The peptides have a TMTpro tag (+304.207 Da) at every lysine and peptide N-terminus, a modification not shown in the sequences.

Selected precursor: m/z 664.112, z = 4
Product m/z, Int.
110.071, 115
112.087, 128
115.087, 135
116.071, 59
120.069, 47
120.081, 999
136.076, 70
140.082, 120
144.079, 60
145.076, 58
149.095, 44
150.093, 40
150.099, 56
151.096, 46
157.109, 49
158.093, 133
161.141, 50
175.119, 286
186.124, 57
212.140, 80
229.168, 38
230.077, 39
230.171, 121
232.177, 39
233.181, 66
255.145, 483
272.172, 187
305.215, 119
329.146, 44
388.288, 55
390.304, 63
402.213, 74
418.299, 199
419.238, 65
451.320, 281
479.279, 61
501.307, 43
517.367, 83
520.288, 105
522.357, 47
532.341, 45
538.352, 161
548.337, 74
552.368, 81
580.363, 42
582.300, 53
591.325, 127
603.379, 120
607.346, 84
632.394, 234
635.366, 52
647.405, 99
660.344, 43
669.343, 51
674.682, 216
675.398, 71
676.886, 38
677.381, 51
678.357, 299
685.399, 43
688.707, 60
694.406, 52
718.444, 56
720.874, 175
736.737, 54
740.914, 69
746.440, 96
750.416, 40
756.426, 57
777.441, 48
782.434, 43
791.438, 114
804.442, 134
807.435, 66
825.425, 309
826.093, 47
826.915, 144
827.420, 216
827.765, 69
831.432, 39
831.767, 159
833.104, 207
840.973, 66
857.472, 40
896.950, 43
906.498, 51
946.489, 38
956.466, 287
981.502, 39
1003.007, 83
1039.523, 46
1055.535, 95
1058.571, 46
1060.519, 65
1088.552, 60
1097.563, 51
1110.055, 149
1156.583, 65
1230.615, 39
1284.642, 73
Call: IVDNVRPDRQTVMFSATFPR
Probability: 0.99
Intensity explained: 61%
Backbone bonds with an ion: 17 of 19
Protein match: Probable ATP-dependent RNA helicase DDX46 (DDX46, Q7L014)
Residues: 546-565
Taxon: Homo sapiens
Observed mass: 2652.419 Da
Order taken from the database: V5-R6, P7-D8
Fragment assignments:
112.087 R-NH3 immonium
120.081 F immonium
157.109 y1-H2O
158.093 y1-NH3
175.119 y1
230.077 int. DN
255.145 y2-NH3
272.172 y2
305.215 cleaved tag
329.146 int. VDN
390.304 a1
402.213 y3-NH3
418.299 b1
419.238 y3
501.307 b6^2
517.367 b2
520.288 y4
591.325 y5
607.346 b8^2
632.394 b3
660.344 y6-H2O
674.682 y17^3
676.886 b9-NH3^2
678.357 y6
685.399 b9^2
718.444 a4
720.874 y12^2
740.914 b10-NH3^2
746.440 b4
791.438 b11-NH3^2
825.425 y7
826.915 y14^2
827.420 y14^2 isotope
840.973 b12-NH3^2
906.498 b13-NH3^2
956.466 y8
1003.007 y17-NH3^2
1055.535 y9
1058.571 b16-H2O^2
1060.519 y18-NH3^2
1110.055 y19-NH3^2
1156.583 y10
1284.642 y11

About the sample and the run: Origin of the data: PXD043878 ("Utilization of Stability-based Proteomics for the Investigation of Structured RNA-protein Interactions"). In terms of species, the sample is from Homo sapiens. Sample details: strain: LNCaP; material: nuclear lysate. Protease: trypsin. Instrument used: Orbitrap Exploris 480. Fragmentation used: HCD.